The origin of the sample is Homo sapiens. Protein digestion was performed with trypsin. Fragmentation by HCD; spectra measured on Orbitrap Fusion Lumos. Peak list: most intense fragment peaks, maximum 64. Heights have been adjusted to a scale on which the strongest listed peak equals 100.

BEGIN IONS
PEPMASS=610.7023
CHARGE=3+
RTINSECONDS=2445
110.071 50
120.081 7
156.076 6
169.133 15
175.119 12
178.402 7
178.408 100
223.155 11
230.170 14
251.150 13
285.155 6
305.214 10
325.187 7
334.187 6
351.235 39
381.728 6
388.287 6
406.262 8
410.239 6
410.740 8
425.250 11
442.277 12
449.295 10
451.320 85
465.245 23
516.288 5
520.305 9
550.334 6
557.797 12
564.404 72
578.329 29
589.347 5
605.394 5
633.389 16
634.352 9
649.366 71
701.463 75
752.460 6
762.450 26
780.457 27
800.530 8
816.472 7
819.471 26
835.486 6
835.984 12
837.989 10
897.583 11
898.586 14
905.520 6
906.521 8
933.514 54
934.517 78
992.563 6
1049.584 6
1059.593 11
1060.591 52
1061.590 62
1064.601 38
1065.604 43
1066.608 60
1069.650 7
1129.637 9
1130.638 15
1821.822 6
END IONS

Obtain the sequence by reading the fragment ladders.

With a charge of 3+, the precursor at m/z 610.7023 amounts to 1829.085 Da as a neutral molecule.

With water plus a proton (19.018) as the starting point, the y ladder from the C-terminus reads:
y1 451.320: +432.302 = K(+304.21)
y2 564.404: +113.084 = L/I
y3 701.463: +137.059 = H
y4 800.530: +99.067 = V
y5 897.583: +97.053 = P
Difference between MH+ and the last y ion: 932.51 = a gap (residues unknown)

Take a proton (1.007) as the start and read the b series from the N-terminus:
b1 465.245: +464.238 = C(+57.02) with the terminal +304.21
b2 578.329: +113.084 = L/I
b3 649.366: +71.037 = A
b4 762.450: +113.084 = L/I
b5 819.471: +57.021 = G
b6 933.514: +114.043 = N
b8 1129.637: +196.123 = perhaps P + V (order unknown)
Difference between MH+ less water and the last b ion: 682.44 = a gap (residues unknown)

Spectrum assigned to [TMTpro]-C[Carbamidomethyl]IAIGNPVHLK[TMTpro] (calc. 1829.084 Da). The mass differences alone cannot distinguish L from I.

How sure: confident
Annotated peaks: 451.320 is y1, 701.463 is y3, 564.404 is y2, 649.366 is b3, 933.514 is b6, 110.071 is imm. H, 351.235 is y3++, 578.329 is b2, 762.450 is b4, 819.471 is b5, 465.245 is b1, 251.150 is internal HL, 223.155 is internal HL-CO, 897.583 is y5, 449.295 is y5++, 305.214 is intact tag, 1129.637 is b8, 800.530 is y4, 905.520 is a6, 334.187 is internal PVH, 285.155 is internal IGN, 550.334 is a2